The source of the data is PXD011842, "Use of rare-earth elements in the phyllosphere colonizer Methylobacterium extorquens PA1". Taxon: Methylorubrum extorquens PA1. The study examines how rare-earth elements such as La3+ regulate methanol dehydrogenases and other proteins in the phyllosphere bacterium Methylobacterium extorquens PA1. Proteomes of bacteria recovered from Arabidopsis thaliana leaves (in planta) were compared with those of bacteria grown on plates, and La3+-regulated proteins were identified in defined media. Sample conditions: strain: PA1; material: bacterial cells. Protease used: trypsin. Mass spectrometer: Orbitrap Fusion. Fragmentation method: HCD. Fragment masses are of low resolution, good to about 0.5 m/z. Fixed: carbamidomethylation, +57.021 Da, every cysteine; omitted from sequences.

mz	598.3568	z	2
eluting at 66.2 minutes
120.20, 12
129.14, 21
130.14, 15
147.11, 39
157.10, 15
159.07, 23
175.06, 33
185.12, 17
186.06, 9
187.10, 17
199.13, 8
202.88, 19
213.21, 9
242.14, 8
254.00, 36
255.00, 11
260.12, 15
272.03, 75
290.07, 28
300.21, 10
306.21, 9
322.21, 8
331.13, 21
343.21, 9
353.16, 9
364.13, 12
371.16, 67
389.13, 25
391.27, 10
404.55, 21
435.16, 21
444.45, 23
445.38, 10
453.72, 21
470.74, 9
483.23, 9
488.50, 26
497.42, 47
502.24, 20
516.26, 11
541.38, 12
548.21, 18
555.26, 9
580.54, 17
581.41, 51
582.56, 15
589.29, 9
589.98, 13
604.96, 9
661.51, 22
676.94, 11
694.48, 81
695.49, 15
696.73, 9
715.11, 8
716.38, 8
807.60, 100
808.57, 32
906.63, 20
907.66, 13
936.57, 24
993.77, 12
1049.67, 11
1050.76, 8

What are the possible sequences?
DSSVLLHLALK, probability 0.99

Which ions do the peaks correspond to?
m/z 147.11: y1
m/z 260.12: y2
m/z 331.13: y3
m/z 444.45: y4
m/z 581.41: y5
m/z 694.48: y6
m/z 807.60: y7
m/z 906.63: y8
m/z 993.77: y9
m/z 497.42: y9^2
m/z 290.07: b3
m/z 389.13: b4
m/z 502.24: b5
m/z 936.57: b9
m/z 1049.67: b10
m/z 129.14: y1-H2O
m/z 242.14: y2-H2O
m/z 185.12: b2-H2O
m/z 272.03: b3-H2O
m/z 371.16: b4-H2O
m/z 175.06: a2
m/z 589.29: parent-H2O^2
m/z 582.56: y5 13C
m/z 695.49: y6 13C
m/z 808.57: y7 13C
m/z 907.66: y8 13C
m/z 1050.76: b10 13C

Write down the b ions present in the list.
b3, b4, b5, b9 and b10.

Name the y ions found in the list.
y1, y2, y3, y4, y5, y6, y7, y8 and y9.

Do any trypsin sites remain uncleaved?
None.

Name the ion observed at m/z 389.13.
Peak m/z 389.13 -> b4: the first 4 residues (DSSV), charge 1+.